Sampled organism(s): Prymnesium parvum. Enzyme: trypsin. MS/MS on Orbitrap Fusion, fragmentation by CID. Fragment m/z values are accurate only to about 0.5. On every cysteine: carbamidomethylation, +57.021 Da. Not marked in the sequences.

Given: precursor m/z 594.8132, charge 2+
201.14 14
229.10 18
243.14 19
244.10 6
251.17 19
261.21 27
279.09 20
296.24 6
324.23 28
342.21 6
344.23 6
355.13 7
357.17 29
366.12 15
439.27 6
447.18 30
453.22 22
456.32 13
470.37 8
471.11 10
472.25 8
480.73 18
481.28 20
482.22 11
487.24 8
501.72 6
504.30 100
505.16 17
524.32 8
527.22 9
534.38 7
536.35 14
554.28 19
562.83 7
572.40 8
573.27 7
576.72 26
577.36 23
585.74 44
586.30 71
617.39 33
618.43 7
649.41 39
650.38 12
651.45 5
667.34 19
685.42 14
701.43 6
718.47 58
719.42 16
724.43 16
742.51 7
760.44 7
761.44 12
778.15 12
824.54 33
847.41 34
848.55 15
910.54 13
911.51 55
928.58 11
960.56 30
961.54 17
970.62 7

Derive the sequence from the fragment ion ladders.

Precursor: m/z 594.8132; charge: 2+; neutral mass: 1187.612 Da.

y series, C-terminal end first, starting from the mass of water plus a proton (19.018):
y2 261.21: +242.19 = maybe E + L/I, or K/Q + N; order not shown
y3 447.18: +185.97 = W
y4 504.30: +57.12 = G
y5 617.39: +113.09 = L/I
y6 718.47: +101.08 = T
y7 847.41: +128.94 = E
y8 960.56: +113.15 = L/I
Intact peptide (MH+) less the final y ion: 228.06 = maybe D + L/I, or E + V, or M + P, or N + N; order not shown

The b ladder begins at 1.007 (a proton) and is read from the N-terminus:
b2 229.10: +228.09 = maybe D + L/I, or E + V, or M + P, or N + N; order not shown
b3 342.21: +113.11 = L/I
b5 572.40: +230.19 = maybe D + D, or E + T, or M + V; order not shown
b6 685.42: +113.02 = L/I
b7 742.51: +57.09 = G
b8 928.58: +186.07 = W
Taking water and the last b ion from MH+ leaves 242.03 = maybe E + L/I, or K/Q + N; order not shown

Putting the steps together: (228.09 Da)LETLGW(242.19 Da). This is not a full sequence. Any L could be I.

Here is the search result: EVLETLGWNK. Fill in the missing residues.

Gap 228.09 -> EV (228.111)
Gap 242.19 -> NK (242.138)
Its calculated mass is 1187.619 Da, and the precursor gives 1187.612.

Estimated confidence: 0.99
Annotated peaks:
ion	m/z
y2+ +NK	261.21
y3+ +W	447.18
y4+ +G	504.30
y5+ +L	617.39
y6+ +T	718.47
y7+ +E	847.41
y8+ +L	960.56
y8++	480.73
b2+ +EV	229.10
b3+ +L	342.21
b5+ +ET	572.40
b6+ +L	685.42
b7+ +G	742.51
b8+ +W	928.58
y2-H2O+	243.14
y4-NH3+	487.24
y6-NH3+	701.43
b3-H2O+	324.23
b4-H2O+	453.22
b5-H2O+	554.28
b6-H2O+	667.34
b7-H2O+	724.43
b8-H2O+	910.54
a2+	201.14
precursor-H2O++	585.74
y4+ isotope	505.16
y5+ isotope	618.43
y6+ isotope	719.42
y7+ isotope	848.55
y8+ isotope	961.54